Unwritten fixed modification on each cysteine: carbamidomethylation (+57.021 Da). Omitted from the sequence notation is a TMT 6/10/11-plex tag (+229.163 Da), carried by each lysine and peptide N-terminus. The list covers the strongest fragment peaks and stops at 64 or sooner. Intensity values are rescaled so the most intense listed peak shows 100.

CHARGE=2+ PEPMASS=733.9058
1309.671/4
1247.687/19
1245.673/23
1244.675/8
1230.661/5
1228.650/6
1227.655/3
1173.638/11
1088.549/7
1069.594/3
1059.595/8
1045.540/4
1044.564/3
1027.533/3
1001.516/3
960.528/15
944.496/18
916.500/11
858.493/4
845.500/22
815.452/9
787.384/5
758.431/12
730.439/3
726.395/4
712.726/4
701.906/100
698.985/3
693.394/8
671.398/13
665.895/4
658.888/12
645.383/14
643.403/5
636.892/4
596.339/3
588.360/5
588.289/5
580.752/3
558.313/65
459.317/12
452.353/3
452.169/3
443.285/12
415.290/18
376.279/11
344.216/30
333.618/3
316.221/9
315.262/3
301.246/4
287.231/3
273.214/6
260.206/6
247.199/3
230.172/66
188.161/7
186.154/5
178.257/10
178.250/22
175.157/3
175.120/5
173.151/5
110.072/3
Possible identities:
#1 NVDISGEM[Oxidation]K 99%
Mods: oxidation on M8
Calculated mass: 1465.7852 Da
Precursor error: +8.1 ppm
Share of listed intensity explained: 65%
Backbone bonds with an ion: 8 of 8
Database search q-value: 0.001
Protein: Cell division protein SepF (sepF, Q24TG6)
Taxon: Desulfitobacterium hafniense
Neutral mass: 1465.797 Da
Stretches of unproven order: none
Fragment assignments:
701.906  parent-CH4SO++
230.172  whole tag
558.313  b3
344.216  b1
845.500  y6-CH4SO
415.290  a2
944.496  b7
960.528  y7-CH4SO
645.383  y4-CH4SO
671.398  b4
443.285  b2
758.431  b5
459.317  y2-CH4SO
376.279  y1
916.500  a7
316.221  a1
815.452  b6
1059.595  y8-CH4SO
643.403  a4
588.360  y3-CH4SO
730.439  a5
1027.533  b8-CH4SO

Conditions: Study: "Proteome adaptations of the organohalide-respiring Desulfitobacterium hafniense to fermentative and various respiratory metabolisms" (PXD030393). Organism(s): Desulfitobacterium hafniense DCB-2. The sample: strain: DCB-2; material: cells; extract: OFF-Gel peptide fraction; fraction: 02. The sample was digested using trypsin. Acquired on Orbitrap Fusion Lumos with HCD.